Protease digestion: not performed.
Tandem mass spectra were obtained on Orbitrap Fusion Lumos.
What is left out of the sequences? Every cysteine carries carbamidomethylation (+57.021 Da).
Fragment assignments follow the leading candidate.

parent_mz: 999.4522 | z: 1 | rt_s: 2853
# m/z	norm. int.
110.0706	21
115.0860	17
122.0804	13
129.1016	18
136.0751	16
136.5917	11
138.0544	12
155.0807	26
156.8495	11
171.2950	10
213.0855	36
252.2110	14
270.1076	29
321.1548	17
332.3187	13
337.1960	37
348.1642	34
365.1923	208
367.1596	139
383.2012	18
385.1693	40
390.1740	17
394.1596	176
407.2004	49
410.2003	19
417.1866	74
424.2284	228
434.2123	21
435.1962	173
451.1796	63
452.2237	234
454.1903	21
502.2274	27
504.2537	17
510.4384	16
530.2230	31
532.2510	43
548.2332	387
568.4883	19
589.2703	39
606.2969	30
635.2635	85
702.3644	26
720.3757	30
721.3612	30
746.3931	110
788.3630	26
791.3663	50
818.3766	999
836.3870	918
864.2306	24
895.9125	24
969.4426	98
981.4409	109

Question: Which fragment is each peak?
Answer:
y3 +PDY 394.16
y4 +G 451.18
y5 +P 548.23
y6 +S 635.26
y7 +R 791.37
b3 +(pyro)-QPR 365.19
b4 +S 452.22
b6 +PG 606.30
b8 +PD 818.38
y5-H2O 530.22
b4-H2O 434.21
b4-NH3 435.20
b5-NH3 532.25
b6-NH3 589.27
a3 337.20
a4 424.23
precursor-H2O 981.44
internal PG 155.08
internal PD 213.09
internal GPD 270.11
internal PGPD 367.16
Y immonium 136.08

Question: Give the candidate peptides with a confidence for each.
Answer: (pyro)-QPRSPGPDY
Assignment confidence: 0.99

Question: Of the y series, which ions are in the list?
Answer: y3, y4, y5, y6 and y7.

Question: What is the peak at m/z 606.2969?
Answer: What appears at m/z 606.2969 is b6, namely the first 6 residues (QPRSPG), charge 1+.

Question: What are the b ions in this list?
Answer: b3, b4, b6 and b8.

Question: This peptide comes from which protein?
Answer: Zinc finger protein Gfi-1 (GFI1, Q99684, Homo sapiens), residues 17 to 25.